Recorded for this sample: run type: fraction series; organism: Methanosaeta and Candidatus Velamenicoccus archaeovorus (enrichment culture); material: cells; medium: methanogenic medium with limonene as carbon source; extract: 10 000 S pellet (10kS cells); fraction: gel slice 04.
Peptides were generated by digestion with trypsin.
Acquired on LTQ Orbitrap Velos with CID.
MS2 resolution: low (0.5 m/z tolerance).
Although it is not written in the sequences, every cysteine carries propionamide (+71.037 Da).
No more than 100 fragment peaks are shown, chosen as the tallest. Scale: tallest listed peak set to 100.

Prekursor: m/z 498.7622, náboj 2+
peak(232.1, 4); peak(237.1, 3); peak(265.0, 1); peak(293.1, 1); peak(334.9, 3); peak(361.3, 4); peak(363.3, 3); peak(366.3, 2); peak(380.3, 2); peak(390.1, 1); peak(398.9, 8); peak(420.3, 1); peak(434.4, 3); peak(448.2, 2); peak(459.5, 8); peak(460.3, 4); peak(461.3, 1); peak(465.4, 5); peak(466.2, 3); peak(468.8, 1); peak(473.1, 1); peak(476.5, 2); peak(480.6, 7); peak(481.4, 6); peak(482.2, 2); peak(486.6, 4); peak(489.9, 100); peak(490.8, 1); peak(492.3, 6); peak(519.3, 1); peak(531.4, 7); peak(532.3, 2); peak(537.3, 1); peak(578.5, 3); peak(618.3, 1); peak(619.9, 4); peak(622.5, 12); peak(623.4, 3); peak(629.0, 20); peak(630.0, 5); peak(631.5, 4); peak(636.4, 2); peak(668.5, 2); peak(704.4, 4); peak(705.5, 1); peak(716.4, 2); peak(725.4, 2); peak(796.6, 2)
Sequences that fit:
1. EAAGHAVSVR (prob. 0.98)
PTMs: none | Formula: C41H69N15O14 | Theoretical neutral mass: 995.5148 Da | Precursor error: -5.0 ppm | Precursor neutral mass: 995.510 Da | Order not fixed by the main ion series: A6-V7, S8-R10
Peak annotations:
m/z 361.3: y3
m/z 531.4: y5
m/z 334.9: y6^2
m/z 725.4: y7
m/z 363.3: y7^2
m/z 398.9: y8^2
m/z 434.4: y9^2
m/z 489.9: prec-H2O^2
m/z 532.3: y5 M+1